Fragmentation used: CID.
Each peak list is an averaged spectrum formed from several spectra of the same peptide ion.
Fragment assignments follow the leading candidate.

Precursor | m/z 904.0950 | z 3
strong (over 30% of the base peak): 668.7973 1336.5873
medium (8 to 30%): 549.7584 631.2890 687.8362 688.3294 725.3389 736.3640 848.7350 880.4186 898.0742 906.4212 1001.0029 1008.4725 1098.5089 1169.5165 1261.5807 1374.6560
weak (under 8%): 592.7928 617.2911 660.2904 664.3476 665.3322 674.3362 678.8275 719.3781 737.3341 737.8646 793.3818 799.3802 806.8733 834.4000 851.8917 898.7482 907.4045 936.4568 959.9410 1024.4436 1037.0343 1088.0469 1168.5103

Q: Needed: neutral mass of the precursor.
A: The neutral mass is 2709.263 Da, from (m/z − 1.00728) × 3.

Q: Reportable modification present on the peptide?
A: Yes; carbamidomethylation on C13.

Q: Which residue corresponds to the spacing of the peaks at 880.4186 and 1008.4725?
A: The gap equals 128.0539 and corresponds to glutamine (Q), which has a residue mass of 128.0586.

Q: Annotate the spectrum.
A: 664.3476 = y6, 793.3818 = y7, 880.4186 = y8, 1008.4725 = y9, 1168.5103 = y10, 1336.5873 = y12, 668.7973 = y12++, 725.3389 = y13++, 806.8733 = y14++, 719.3781 = b5, 834.4000 = b6, 1098.5089 = b8, 549.7584 = b8++, 1261.5807 = b9, 631.2890 = b9++, 1374.6560 = b10, 687.8362 = b10++, 736.3640 = b11++, 851.8917 = b13++, 660.2904 = y12-NH3++, 678.8275 = b10-H2O++, 907.4045 = b14-NH3++, 898.0742 = p-H2O+++, 688.3294 = b10++ M+1, 1169.5165 = y10 M+1

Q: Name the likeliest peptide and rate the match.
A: KYWQLDTYYLPAC[Carbamidomethyl]QSESESTIK
P(correct): 99%

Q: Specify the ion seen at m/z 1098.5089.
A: Ion: b8. m/z: 1098.5089. Corresponds to the first 8 residues (KYWQLDTY), charge 1+.

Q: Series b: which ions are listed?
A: b5, b6, b8, b9, b10, b11 and b13.

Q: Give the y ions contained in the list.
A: y6, y7, y8, y9, y10, y12, y13 and y14.